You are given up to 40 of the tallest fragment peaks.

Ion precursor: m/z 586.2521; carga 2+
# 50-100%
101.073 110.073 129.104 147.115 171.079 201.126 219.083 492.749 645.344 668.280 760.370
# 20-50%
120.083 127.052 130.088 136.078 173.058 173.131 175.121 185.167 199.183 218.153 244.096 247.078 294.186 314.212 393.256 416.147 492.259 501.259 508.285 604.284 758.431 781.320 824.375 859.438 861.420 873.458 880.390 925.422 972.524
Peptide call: DMTGVGM[Oxidation]MDAK
Probability: 55%
Other candidates: DMTGVGMM[Oxidation]DAK (confidence 40%)
Neutral mass: 1170.490 Da
Fragment ions for the leading candidate:
  129.104 y1-H2O+
  130.088 y1-NH3+
  147.115 y1+
  201.126 y2-NH3+
  218.153 y2+
  219.083 a2+
  247.078 b2+
  604.284 y6-CH4SO+
  668.280 y6+
  824.375 y8+
  861.420 y9-CH4SO+
  925.422 y9+
Likely co-fragmented peptide: SIIVAQEAADR/2 at m/z 586.83, with y1+ 175.121, b3+ 314.212, y7+ 760.370, y8+ 859.438, y9+ 972.524

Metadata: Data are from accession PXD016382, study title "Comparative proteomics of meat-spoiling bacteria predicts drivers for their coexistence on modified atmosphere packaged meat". Sample conditions: material: bacterial cells; medium: meat simulation medium; time: exponential growth phase. Peptides were generated by digestion with trypsin. Instrument: Q Exactive HF-X (fragmentation by HCD).